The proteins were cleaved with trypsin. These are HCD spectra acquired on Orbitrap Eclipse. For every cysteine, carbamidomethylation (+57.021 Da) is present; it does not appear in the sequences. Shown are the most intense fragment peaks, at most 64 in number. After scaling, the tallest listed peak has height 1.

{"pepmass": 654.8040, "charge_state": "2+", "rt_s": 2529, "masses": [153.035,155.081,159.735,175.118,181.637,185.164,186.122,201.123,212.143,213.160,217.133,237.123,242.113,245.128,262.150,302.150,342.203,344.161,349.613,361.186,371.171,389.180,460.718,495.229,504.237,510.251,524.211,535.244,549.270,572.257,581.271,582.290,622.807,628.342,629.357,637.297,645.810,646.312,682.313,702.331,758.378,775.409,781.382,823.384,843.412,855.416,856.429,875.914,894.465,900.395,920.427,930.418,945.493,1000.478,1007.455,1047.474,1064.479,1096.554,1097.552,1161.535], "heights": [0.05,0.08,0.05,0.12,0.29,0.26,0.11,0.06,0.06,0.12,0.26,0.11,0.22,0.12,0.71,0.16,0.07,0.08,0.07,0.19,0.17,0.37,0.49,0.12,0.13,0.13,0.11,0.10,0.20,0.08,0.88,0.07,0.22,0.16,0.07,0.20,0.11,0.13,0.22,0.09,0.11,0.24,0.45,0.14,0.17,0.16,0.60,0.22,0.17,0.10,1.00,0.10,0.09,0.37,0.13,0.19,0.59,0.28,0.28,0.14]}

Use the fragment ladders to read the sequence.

Since the precursor at m/z 654.8040 has charge 2+, its neutral mass is 1307.593 Da.

From the C-terminus, the y series, with water plus one proton (19.018) as its origin:
y1 175.118: +156.100 = R
y2 262.150: +87.032 = S
y4 524.211: +262.061 = perhaps D + M(+15.99), or M + M (order unknown)
y5 637.297: +113.086 = L/I
y6 823.384: +186.087 = W
y7 920.427: +97.043 = P
y8 1007.455: +87.028 = S
y9 1064.479: +57.024 = G
y10 1161.535: +97.056 = P
Last y ion to MH+: 147.07 = F

b ions read from the N-terminal end; the starting point is a proton (1.007):
b2 245.128: +244.121 = perhaps F + P, or L/I + M (order unknown)
b3 302.150: +57.022 = G
b4 389.180: +87.030 = S

Putting the steps together: FPGSPWL[262.061]SR. This is not a full sequence. Each L may be isoleucine.

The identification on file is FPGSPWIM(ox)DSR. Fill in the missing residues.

- M(ox)D: calculated 262.062, observed 262.061
Total: 1307.597 Da calculated, 1307.593 Da from the precursor.

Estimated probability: 99%
Ions assigned:
int. PG: 155.081
y(1): 175.118
a(2): 217.133
int. PGS: 242.113
b(2): 245.128
y(2): 262.150
b(3): 302.150
a(4): 361.186
b(4)-H2O: 371.171
b(4): 389.180
y(7)^2: 460.718
y(8)-H2O^2: 495.229
y(8)^2: 504.237
y(4): 524.211
y(10)-CH4SO^2: 549.270
y(10)^2: 581.271
p-CH4SO^2: 622.807
y(5): 637.297
y(6): 823.384
y(7)-CH4SO: 856.429
y(7): 920.427
y(9)-CH4SO: 1000.478
y(8): 1007.455
y(9): 1064.479
y(10): 1161.535